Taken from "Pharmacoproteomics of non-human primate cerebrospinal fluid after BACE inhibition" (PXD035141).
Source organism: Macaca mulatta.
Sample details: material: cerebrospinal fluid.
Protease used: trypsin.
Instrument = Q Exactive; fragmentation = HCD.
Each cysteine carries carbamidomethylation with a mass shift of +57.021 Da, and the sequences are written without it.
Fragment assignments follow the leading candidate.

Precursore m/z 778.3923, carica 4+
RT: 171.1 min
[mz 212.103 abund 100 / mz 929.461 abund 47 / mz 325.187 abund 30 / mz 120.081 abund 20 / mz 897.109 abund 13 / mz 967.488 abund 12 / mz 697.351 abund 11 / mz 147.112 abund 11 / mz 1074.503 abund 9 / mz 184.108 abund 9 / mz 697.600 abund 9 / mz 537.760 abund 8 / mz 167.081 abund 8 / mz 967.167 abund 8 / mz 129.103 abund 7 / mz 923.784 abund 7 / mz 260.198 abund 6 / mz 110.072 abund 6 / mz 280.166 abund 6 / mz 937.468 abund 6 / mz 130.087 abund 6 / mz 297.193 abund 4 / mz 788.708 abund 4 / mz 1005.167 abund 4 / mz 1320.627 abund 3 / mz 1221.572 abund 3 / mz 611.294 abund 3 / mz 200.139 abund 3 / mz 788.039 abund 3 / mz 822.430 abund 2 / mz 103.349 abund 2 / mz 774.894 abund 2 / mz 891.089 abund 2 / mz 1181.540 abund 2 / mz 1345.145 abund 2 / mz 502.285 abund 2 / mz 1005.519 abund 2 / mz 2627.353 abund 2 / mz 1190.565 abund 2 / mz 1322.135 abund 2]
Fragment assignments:
m/z 147.112: y1 +K
m/z 260.198: y2 +L
m/z 822.430: y7
m/z 937.468: y8 +D
m/z 1074.503: y9 +H
m/z 537.760: y9++
m/z 1221.572: y10 +F
m/z 611.294: y10++
m/z 697.351: y12++ +TA
m/z 1190.565: y20++
m/z 1345.145: y23++ +PLV
m/z 897.109: y23+++
m/z 929.461: y24+++ +P
m/z 967.167: y25+++ +L
m/z 1005.167: y26+++ +N
m/z 212.103: b2 +PN
m/z 325.187: b3 +L
m/z 129.103: y1-H2O
m/z 130.087: y1-NH3
m/z 1181.540: y20-H2O++
m/z 184.108: a2
m/z 297.193: a3
m/z 110.072: H immonium
m/z 120.081: F immonium
Interpretation: PNLPPLVRPEVDVMCTAFHDNEATFLK
Match confidence: highly likely
Other possibilities: none in contention
PTMs: only the fixed ones
Theoretical neutral mass: 3109.5365 Da
Matched intensity: 82%
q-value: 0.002
Observed mass: 3109.540 Da
Residues the ladder does not order: P5-V7, R8-C15, T16-A17, N21-F25